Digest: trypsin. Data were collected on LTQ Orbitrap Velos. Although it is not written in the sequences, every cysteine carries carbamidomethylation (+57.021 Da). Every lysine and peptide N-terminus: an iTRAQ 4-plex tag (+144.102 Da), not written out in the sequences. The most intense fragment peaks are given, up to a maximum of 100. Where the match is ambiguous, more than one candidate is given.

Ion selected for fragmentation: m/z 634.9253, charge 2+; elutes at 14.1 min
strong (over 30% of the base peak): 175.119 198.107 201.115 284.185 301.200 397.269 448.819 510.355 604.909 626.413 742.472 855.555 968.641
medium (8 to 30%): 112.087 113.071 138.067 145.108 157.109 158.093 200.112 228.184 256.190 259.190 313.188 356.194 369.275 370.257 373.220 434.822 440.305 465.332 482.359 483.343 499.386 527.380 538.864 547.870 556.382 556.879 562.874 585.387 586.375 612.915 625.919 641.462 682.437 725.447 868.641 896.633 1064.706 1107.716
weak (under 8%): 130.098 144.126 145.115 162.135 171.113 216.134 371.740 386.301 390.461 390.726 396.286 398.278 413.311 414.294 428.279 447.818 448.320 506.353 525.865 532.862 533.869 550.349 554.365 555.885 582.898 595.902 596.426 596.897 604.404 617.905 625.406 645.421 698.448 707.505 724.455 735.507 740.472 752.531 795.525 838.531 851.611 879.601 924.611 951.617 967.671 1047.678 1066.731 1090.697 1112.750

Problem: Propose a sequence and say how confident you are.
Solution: RILPKPTR [0.99]

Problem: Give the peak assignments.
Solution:
742.472 → y(5)
175.119 → y(1)
448.819 → b(5)^2
626.413 → p-NH3^2
968.641 → y(7)
510.355 → b(3)-NH3
397.269 → b(2)-NH3
855.555 → y(6)
373.220 → y(3)
725.447 → y(5)-NH3
483.343 → internal-LPK
370.257 → internal-PK
868.641 → a(5)
499.386 → a(3)
527.380 → b(3)
157.109 → y(1)-H2O
112.087 → immonium R-NH3
440.305 → b(5)-NH3^2
538.864 → b(7)-H2O^2
356.194 → y(3)-NH3
158.093 → y(1)-NH3
625.919 → p-H2O^2
896.633 → b(5)
547.870 → b(7)^2
596.426 → internal-ILPK
371.740 → y(5)^2
386.301 → a(2)
414.294 → b(2)
951.617 → y(7)-NH3
838.531 → y(6)-NH3
879.601 → b(5)-NH3
396.286 → b(2)-H2O
645.421 → y(4)
724.455 → y(5)-H2O
428.279 → y(6)^2

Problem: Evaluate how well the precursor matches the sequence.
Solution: The computed m/z is 634.9239; the error is therefore +2.2 ppm.